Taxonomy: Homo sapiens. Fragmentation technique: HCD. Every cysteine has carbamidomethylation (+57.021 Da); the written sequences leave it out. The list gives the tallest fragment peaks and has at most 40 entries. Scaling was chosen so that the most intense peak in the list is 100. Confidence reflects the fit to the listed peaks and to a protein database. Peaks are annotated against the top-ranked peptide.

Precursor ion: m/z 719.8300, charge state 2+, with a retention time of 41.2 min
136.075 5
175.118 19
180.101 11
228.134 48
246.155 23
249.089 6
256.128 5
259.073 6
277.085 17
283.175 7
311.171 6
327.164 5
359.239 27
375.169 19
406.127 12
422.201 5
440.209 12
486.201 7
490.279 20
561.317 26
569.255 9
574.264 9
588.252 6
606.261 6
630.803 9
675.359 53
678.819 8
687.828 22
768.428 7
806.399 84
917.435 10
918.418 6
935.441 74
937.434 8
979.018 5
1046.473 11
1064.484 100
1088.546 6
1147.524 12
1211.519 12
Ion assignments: 1064.48 = y9, 806.40 = y7, 935.44 = y8, 675.36 = y6, 228.13 = b3, 359.24 = y3, 561.32 = y5, 246.16 = y2, 687.83 = precursor-CH4SO++, 490.28 = y4, 175.12 = y1, 375.17 = b4, 277.09 = int(M[Oxidation]E), 1147.52 = y10-CH4SO, 1211.52 = y10, 406.13 = int(M[Oxidation]EE), 1046.47 = y9-H2O, 917.44 = y8-H2O, 569.26 = b6-CH4SO, 574.26 = y10-CH4SO++, 486.20 = b5-H2O, 918.42 = y8-NH3, 311.17 = b4-CH4SO, 249.09 = int(M[Oxidation]E-CO), 259.07 = int(M[Oxidation]E-H2O), 606.26 = y10++
Proposed peptide: GGLM[Oxidation]EEMNAMLAR
Assignment confidence: 0.99
Source protein: Vasodilator-stimulated phosphoprotein (VASP, P50552)
Position in protein: 261-273
Measured neutral mass: 1437.645 Da
Stretches of unproven order: G1-L3